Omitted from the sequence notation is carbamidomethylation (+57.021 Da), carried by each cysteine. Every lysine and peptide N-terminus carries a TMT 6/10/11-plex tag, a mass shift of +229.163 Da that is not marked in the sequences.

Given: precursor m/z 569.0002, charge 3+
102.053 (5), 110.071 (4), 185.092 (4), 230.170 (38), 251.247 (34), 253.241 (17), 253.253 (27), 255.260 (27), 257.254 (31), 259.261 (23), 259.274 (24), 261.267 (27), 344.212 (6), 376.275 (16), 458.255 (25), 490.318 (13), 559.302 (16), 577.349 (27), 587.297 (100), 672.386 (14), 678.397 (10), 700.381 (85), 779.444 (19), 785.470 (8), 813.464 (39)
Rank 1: NNELLITTSNK
Probability correct: 99%
PTMs: only the fixed ones | Chemical formula: C68[13C]8H131N17[15N]2O24 | Monoisotopic mass: 1703.9823 Da | Mass error: -2.1 ppm | Bonds covered: 10 of 10 | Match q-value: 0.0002 | Protein: Obscurin-RhoGEF (MGAL_10B050380, A0A8B6D3Z8) | Precursor neutral mass: 1703.979 Da | Order not fixed by the main ion series: none
Annotation:
376.275  y1
490.318  y2
577.349  y3
678.397  y4
779.444  y5
344.212  b1
458.255  b2
587.297  b3
700.381  b4
813.464  b5
672.386  y10-H2O 2+
559.302  a3
785.470  a5
102.053  E immonium
230.170  tag ion

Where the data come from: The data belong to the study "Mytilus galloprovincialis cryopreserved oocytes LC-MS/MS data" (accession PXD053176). The sample comes from Mytilus galloprovincialis. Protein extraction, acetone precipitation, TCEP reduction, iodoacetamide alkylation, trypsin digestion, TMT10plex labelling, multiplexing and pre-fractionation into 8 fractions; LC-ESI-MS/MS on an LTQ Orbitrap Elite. Conditions of this sample: material: oocytes; multiplexed conditions: seawater control, DMSO 1.5 M, ethylene glycol 1.5 M, each cryoprotectant with flash freezing or monitored slow freezing; fraction: 5. Enzyme used for proteolysis: trypsin. Instrument of acquisition: LTQ Orbitrap Elite.